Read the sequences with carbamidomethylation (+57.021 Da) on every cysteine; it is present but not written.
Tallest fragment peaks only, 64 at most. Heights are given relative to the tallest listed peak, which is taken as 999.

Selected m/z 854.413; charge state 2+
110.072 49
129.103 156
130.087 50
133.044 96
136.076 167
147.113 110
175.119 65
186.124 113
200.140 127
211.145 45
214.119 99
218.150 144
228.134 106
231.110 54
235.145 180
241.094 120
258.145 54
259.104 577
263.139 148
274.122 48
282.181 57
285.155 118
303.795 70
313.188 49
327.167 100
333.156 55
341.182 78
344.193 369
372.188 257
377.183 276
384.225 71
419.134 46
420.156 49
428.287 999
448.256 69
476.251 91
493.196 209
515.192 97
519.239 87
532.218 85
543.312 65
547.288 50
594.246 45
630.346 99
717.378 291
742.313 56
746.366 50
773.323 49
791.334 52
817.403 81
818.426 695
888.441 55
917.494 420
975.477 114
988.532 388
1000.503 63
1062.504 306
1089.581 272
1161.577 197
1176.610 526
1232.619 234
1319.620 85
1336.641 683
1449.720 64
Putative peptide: GSNICSTAVTSSDPLAK
Reliability: 0.99
PTMs: only the fixed ones | Calculated monoisotopic mass: 1706.8145 Da | Matched intensity: 68% | Cleavages seen: 13 of 16 | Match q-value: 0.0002 | Observed mass: 1706.811 Da | Residues the ladder does not order: G1-N3, P14-L15
Fragment assignments: {"129.103": "y1-H2O", "130.087": "y1-NH3", "133.044": "Imm-C(cam)", "147.113": "y1", "200.140": "y2-H2O", "211.145": "int(PL)", "218.150": "y2", "228.134": "int(NI)", "231.110": "a3", "241.094": "b3-H2O", "259.104": "b3", "274.122": "int(IC)", "282.181": "int(PLA)", "344.193": "a4", "372.188": "b4", "420.156": "int(CSTA)", "428.287": "y4", "515.192": "b5-NH3", "532.218": "b5", "543.312": "y5", "630.346": "y6", "717.378": "y7", "773.323": "b8-H2O", "791.334": "b8", "818.426": "y8", "917.494": "y9", "988.532": "y10", "1089.581": "y11", "1176.610": "y12", "1319.620": "y13-NH3", "1336.641": "y13", "1449.720": "y14"}

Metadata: The analysed material came from Actinia fragacea. Experimental condition: extract: SDT buffer protein extract, trypsin digest. The proteins underwent trypsin digestion. The instrument in this experiment was Q Exactive HF; ions were fragmented by HCD.